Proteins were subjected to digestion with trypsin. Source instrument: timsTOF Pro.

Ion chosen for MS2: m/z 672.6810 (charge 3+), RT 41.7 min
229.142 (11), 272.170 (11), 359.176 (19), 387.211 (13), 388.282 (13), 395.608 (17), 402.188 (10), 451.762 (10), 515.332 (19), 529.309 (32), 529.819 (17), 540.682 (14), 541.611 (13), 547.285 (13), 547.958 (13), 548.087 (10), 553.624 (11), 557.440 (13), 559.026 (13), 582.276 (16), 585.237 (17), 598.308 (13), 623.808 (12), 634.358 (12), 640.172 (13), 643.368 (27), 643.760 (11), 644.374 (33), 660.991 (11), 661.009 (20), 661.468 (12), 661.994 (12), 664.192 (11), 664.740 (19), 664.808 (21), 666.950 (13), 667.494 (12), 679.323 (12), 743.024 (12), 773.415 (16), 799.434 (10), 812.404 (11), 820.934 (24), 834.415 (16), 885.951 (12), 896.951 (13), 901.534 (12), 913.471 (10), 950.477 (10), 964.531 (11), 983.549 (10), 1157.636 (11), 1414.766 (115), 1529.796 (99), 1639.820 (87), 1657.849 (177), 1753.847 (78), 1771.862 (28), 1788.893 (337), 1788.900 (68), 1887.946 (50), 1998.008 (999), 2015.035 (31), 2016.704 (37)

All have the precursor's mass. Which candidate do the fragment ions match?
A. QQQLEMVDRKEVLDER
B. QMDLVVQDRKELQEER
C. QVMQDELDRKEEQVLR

Option C: QVMQDELDRKEEQVLR. Compare the matched b and y ions: 2 for A, 1 for B and 12 for C.

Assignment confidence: very high
Matched peaks: 359.176 [b3]; 387.211 [y6 2+]; 515.332 [y4]; 529.309 [y8 2+]; 585.237 [b5-NH3]; 634.358 [y10-H2O 2+]; 643.368 [y10 2+]; 644.374 [y5]; 773.415 [y6]; 885.951 [y14-H2O 2+]; 1414.766 [y11]; 1529.796 [y12]; 1657.849 [y13]; 1771.862 [y14-NH3]; 1788.893 [y14]; 1887.946 [y15]